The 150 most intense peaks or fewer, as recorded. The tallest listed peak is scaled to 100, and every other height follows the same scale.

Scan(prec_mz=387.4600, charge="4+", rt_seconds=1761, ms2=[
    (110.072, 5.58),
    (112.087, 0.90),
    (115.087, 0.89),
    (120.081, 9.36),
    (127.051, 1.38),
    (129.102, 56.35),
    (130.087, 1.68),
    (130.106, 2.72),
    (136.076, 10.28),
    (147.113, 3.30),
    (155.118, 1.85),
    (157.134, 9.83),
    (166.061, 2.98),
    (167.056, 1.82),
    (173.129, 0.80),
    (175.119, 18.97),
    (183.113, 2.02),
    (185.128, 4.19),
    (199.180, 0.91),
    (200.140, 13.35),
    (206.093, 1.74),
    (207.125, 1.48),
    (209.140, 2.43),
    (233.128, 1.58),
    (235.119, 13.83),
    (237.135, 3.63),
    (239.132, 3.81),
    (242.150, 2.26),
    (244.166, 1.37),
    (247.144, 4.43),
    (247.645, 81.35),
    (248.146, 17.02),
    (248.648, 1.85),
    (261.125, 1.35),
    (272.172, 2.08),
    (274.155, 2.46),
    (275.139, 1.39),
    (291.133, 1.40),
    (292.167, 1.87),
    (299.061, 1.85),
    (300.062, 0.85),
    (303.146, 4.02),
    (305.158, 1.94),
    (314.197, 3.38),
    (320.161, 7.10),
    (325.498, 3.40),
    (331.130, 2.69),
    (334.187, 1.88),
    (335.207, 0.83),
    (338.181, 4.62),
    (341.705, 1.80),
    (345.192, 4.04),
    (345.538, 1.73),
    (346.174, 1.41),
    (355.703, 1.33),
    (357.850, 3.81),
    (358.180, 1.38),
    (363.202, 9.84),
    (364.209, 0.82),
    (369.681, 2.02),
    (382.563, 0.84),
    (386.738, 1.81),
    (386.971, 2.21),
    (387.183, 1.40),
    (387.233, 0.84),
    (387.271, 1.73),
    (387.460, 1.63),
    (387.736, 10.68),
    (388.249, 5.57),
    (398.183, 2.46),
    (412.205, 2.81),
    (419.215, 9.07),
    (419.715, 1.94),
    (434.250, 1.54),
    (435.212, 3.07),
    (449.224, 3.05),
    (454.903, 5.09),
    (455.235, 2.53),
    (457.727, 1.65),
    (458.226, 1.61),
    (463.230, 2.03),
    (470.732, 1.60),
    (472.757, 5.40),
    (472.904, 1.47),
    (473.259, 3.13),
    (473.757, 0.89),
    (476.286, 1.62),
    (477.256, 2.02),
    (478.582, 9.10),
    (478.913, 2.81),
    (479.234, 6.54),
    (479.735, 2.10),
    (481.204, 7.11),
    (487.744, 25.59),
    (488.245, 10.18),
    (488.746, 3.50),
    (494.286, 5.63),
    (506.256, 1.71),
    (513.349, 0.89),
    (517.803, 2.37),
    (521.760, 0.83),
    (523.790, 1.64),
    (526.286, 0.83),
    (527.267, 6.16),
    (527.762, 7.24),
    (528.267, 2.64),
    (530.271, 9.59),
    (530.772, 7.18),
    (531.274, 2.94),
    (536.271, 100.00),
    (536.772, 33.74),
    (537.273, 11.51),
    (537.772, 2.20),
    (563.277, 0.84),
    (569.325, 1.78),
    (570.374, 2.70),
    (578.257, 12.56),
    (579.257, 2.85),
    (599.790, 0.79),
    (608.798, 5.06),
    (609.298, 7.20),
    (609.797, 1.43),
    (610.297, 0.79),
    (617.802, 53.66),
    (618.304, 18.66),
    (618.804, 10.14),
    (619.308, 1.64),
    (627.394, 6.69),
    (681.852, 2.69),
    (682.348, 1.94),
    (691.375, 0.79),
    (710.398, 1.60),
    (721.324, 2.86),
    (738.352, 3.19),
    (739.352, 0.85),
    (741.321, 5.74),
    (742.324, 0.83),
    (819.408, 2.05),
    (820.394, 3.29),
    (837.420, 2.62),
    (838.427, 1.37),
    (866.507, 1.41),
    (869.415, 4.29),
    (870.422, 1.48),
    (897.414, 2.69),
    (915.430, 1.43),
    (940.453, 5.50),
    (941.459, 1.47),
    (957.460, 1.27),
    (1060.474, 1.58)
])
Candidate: IAKYPHVEDYRR (prob. 99%)
Calculated mass: 1545.8052 Da | Error: +3.7 ppm | From protein: Proteasome activator complex subunit 3 (PSME3, P61289) | Residues: 193-204 | Species: Homo sapiens | Measured neutral mass: 1545.811 Da
Peaks accounted for: 175.119 (y1), 494.286 (y3), 247.645 (y3++), 305.158 (y4++), 738.352 (y5), 369.681 (y5++), 837.420 (y6), 419.215 (y6++), 487.744 (y7++), 325.498 (y7+++), 536.271 (y8++), 357.850 (y8+++), 617.802 (y9++), 412.205 (y9+++), 681.852 (y10++), 454.903 (y10+++), 478.582 (y11+++), 185.128 (b2), 476.286 (b4), 710.398 (b6), 355.703 (b6++), 527.267 (b9++), 608.798 (b10++), 314.197 (y2-NH3), 477.256 (y3-NH3), 239.132 (y3-NH3++), 721.324 (y5-NH3), 819.408 (y6-H2O), 820.394 (y6-NH3), 957.460 (y7-NH3), 479.234 (y7-NH3++), 527.762 (y8-NH3++), 157.134 (a2), 387.460 (precursor++++), 200.140 (internal-AK), 207.125 (internal-PH-CO), 209.140 (internal-HV-CO), 233.128 (internal-YP-CO), 235.119 (internal-PH), 237.135 (internal-HV), 261.125 (internal-YP), 292.167 (internal-KY), 334.187 (internal-PHV), 363.202 (internal-AKY), 398.183 (internal-YPH), 463.230 (internal-PHVE), 481.204 (internal-HVED), 578.257 (internal-PHVED), 741.321 (internal-PHVEDY), 110.072 (immonium H), 112.087 (immonium R-NH3), 136.076 (immonium Y), 248.146 (y3++ M+1), 248.648 (y3++ M+2), 364.209 (internal-AKY M+1), 419.715 (y6++ M+1), 455.235 (y10+++ M+1), 478.913 (y11+++ M+1), 479.735 (y7-NH3++ M+1), 488.245 (y7++ M+1), 488.746 (y7++ M+2), 528.267 (y8-NH3++ M+1), 536.772 (y8++ M+1), 537.273 (y8++ M+2), 537.772 (y8++ M+3), 579.257 (internal-PHVED M+1), 609.298 (b10++ M+1), 609.797 (b10++ M+2), 610.297 (b10++ M+3), 618.304 (y9++ M+1), 618.804 (y9++ M+2), 619.308 (y9++ M+3), 682.348 (y10++ M+1), 739.352 (y5 M+1), 742.324 (internal-PHVEDY M+1), 838.427 (y6 M+1)

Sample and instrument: Sample origin: Homo sapiens. The digest was prepared with trypsin. Fragmentation was done with HCD.